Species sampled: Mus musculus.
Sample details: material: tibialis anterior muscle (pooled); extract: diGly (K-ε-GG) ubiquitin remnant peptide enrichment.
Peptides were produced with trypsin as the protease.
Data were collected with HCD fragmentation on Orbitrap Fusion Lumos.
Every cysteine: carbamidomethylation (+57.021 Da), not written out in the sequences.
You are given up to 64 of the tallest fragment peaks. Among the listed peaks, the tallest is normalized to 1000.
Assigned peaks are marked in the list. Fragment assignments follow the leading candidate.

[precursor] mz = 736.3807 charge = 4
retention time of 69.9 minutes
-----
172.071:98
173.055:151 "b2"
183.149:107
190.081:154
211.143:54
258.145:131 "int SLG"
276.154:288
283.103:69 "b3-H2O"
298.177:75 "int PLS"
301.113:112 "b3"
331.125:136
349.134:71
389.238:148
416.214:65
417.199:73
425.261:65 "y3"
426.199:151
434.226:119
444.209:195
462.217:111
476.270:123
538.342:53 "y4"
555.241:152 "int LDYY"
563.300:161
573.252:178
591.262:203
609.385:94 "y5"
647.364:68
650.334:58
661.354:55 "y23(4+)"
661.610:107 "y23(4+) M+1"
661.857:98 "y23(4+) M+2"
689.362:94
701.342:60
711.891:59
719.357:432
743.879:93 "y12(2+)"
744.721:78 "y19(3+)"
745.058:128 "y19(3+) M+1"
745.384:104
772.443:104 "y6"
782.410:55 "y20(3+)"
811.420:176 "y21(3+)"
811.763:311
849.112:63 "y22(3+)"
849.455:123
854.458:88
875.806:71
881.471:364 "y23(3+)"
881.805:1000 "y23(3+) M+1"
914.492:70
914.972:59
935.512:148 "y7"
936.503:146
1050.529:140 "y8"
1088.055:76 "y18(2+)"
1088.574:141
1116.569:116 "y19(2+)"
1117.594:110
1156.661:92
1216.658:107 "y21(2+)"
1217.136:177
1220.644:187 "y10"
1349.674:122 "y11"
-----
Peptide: DGQPLSLGPHIEIVHEGLDYYALHIR (0.90)
Modifications: none
Molecular formula: C134H204N36O39
Theoretical neutral mass: 2941.5086 Da
Error: -5.1 ppm
Intensity explained: 47%
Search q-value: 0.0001
Neutral mass: 2941.494 Da
Order not fixed by the main ion series: D1-G2, P9-V14, G17-L18, H24-R26